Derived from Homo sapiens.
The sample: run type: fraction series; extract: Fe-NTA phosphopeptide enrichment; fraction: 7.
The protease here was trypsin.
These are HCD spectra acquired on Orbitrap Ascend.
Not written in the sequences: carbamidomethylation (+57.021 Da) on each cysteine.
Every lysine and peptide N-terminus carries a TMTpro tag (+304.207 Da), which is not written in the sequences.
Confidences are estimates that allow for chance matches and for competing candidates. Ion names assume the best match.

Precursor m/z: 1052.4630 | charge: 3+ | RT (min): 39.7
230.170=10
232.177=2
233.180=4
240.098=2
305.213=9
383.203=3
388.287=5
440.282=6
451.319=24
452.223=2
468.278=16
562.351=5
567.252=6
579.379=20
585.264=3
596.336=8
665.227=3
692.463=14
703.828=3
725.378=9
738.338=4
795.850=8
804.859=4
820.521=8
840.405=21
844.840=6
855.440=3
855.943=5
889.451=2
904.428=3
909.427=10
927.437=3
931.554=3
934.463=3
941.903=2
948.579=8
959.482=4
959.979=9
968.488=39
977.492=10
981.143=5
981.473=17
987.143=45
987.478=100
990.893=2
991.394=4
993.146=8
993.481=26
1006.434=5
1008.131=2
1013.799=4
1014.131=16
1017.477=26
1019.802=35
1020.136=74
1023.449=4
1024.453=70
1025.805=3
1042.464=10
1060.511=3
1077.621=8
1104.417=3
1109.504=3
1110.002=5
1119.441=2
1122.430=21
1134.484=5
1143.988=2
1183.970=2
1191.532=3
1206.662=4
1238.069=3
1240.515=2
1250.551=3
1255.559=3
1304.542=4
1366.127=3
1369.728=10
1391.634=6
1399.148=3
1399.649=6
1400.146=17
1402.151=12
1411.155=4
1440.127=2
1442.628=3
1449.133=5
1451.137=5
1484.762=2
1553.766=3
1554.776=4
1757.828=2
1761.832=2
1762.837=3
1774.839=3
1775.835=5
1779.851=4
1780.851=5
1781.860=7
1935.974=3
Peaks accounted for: 451.32 [y1]; 579.38 [y2]; 692.46 [y3]; 820.52 [y4]; 948.58 [y5]; 1077.62 [y6]; 1206.66 [y7]; 1369.73 [y8]; 1484.76 [y9]; 904.43 [y11++]; 1017.48 [y13++]; 468.28 [b1]; 596.34 [b2]; 725.38 [b3]; 840.41 [b4]; 1122.43 [b6]; 562.35 [y2-NH3]; 931.55 [y5-NH3]; 1553.77 [y10-H3PO4]; 855.44 [y11-H3PO4++]; 1935.97 [y13-H3PO4]; 968.49 [y13-H3PO4++]; 1109.50 [y15-H3PO4++]; 909.43 [b5-H3PO4]; 1024.45 [b6-H3PO4]; 1250.55 [b8-H3PO4]; 703.83 [b9-H3PO4++]; 844.84 [b11-H3PO4++]; 990.89 [b13-H3PO4++]; 1119.44 [b15-H3PO4++]; 440.28 [a1]; 1019.80 [prec-H3PO4+++]; 383.20 [internal PER]; 665.23 [internal PERS[+79.9663]D]; 305.21 [whole tag]; 855.94 [y11-H3PO4++ isotope]; 991.39 [b13-H3PO4++ isotope]; 1020.14 [prec-H3PO4+++ isotope]; 1110.00 [y15-H3PO4++ isotope]; 1554.78 [y10-H3PO4 isotope]
What it could be:
1. YQEDS[+79.9663]DPERS[+79.9663]DYEEQQLQK (prob. 0.99)
Modifications: phosphorylation on S5 and phosphorylation on S10 | Monoisotopic mass: 3154.3666 Da | Matched intensity: 52% | Cleavages seen: 15 of 18 | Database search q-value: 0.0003 | Protein: RNA demethylase ALKBH5 (ALKBH5, Q6P6C2) | Protein's organism: Homo sapiens | Measured neutral mass: 3154.367 Da